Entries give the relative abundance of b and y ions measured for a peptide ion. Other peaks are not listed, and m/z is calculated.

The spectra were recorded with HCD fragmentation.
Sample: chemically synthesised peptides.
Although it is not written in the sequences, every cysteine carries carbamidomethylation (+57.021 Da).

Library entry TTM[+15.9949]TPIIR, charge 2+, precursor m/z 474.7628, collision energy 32
175.119	40	y1
203.103	22	b2
249.674	6	y4++
288.203	8	y2
350.138	6	b3
401.287	10	y3
424.239	3	y7++
498.340	100	y4
599.388	72	y5
746.423	51	y6
847.471	4	y7

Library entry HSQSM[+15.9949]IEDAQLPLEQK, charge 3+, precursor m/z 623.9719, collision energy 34
147.113	11	y1
225.098	4	b2
259.153	1	y4++
275.171	13	y2
294.116	6	b5++
307.679	13	y5++
350.658	5	b6++
353.157	5	b3
364.221	2	y6++
404.214	10	y3
415.179	6	b7++
440.189	8	b4
472.693	7	b8++
508.211	4	b9++
517.298	8	y4
587.224	47	b5
614.351	100	y5
628.782	2	b11++
700.308	29	b6
727.435	23	y6
798.372	1	b14++
829.351	8	b7
855.493	6	y7
926.531	3	y8
944.378	18	b8
1015.415	8	b9
1041.557	7	y9
1143.474	11	b10
1170.600	1	y10
1256.558	2	b11

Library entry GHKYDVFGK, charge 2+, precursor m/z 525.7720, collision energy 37
147.113	32	y1
195.088	100	b2
204.134	60	y2
301.140	2	b5++
323.183	8	b3
351.203	33	y3
428.732	2	y7++
450.271	16	y4
486.246	5	b4
497.261	8	y8++
565.298	10	y5
601.273	10	b5
700.341	9	b6
728.361	24	y6
847.410	3	b7
856.456	22	y7
904.431	1	b8

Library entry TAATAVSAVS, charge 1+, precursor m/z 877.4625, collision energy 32
173.092	46	b2
244.129	52	b3
345.177	43	b4
416.214	100	b5
515.282	59	b6
673.352	30	b8

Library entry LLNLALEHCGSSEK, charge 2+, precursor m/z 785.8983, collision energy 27
147.113	11	y1
227.175	24	b2
276.155	6	y2
341.218	72	b3
363.187	6	y3
450.219	5	y4
454.302	15	b4
507.241	6	y5
525.340	23	b5
559.251	12	y10++
615.793	17	y11++
638.424	5	b6
667.272	19	y6
672.814	100	y12++
729.356	31	y13++
767.466	7	b7
804.331	48	y7
904.525	8	b8
933.373	48	y8
1046.457	78	y9
1117.494	89	y10
1230.578	26	y11
1344.621	33	y12
1424.684	11	b13

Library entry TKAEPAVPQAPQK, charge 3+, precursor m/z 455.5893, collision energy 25
147.113	2	y1
264.145	4	b5++
299.663	7	b6++
334.690	88	y6++
349.198	5	b7++
372.224	12	y3
384.224	2	y7++
430.230	5	b4
443.261	10	y4
497.272	1	b10++
527.282	1	b5
571.320	5	y5
598.320	77	b6
668.373	100	y6
697.388	22	b7
767.441	2	y7

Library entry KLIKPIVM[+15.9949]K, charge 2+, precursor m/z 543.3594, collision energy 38
147.113	26	y1
242.186	37	b2
294.148	47	y2
355.270	32	b3
393.217	29	y3
483.365	18	b4
506.301	3	y4
580.418	3	b5
603.353	100	y5
693.502	11	b6
731.448	26	y6
792.571	13	b7
844.532	21	y7
957.617	11	y8

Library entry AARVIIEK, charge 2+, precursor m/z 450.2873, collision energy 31
143.081	3	b2
147.113	75	y1
256.171	8	b5++
276.155	30	y2
299.183	8	b3
312.713	2	b6++
377.235	2	b7++
389.239	8	y3
398.251	9	b4
502.324	3	y4
511.335	74	b5
601.392	3	y5
624.419	98	b6
753.462	100	b7
757.493	2	y6